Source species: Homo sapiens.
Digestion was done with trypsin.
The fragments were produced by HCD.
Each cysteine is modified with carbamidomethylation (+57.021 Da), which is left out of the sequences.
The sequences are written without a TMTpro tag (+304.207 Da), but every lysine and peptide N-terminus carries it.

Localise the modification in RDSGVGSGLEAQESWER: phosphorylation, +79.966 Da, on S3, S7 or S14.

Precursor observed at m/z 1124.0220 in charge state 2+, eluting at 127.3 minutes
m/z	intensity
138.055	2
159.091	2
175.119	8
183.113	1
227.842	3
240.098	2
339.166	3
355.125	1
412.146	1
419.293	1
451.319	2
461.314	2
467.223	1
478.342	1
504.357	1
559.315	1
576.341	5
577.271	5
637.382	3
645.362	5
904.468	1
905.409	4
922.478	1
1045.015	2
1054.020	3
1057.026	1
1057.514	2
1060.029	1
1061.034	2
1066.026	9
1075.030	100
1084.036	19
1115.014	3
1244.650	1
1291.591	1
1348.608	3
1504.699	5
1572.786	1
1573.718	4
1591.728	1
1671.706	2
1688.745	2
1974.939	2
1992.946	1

Result: site S3, RDS(+79.97)GVGSGLEAQESWER. Checked against y11 at 1291.591, y12 at 1348.608 and y14 at 1504.699: S3 fits, no fit for S7. Modification at S3 explains y4 at 577.271, y7 at 905.409 and y14 at 1504.699; modification at S14 does not.

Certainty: high, 99%
Marked peaks: 1075.030 = p-H3PO4^2+, 175.119 = y1, 576.341 = b2, 1504.699 = y14, 645.362 = b3-H3PO4, 577.271 = y4, 1573.718 = y15-H3PO4, 905.409 = y7, 1115.014 = p-H2O^2+, 1348.608 = y12, 159.091 = immonium W, 461.314 = b1, 1974.939 = b16-H3PO4, 1671.706 = y15, 1688.745 = y16-H3PO4, 1572.786 = b13-H3PO4, 559.315 = b2-NH3, 1244.650 = b10-H3PO4, 1291.591 = y11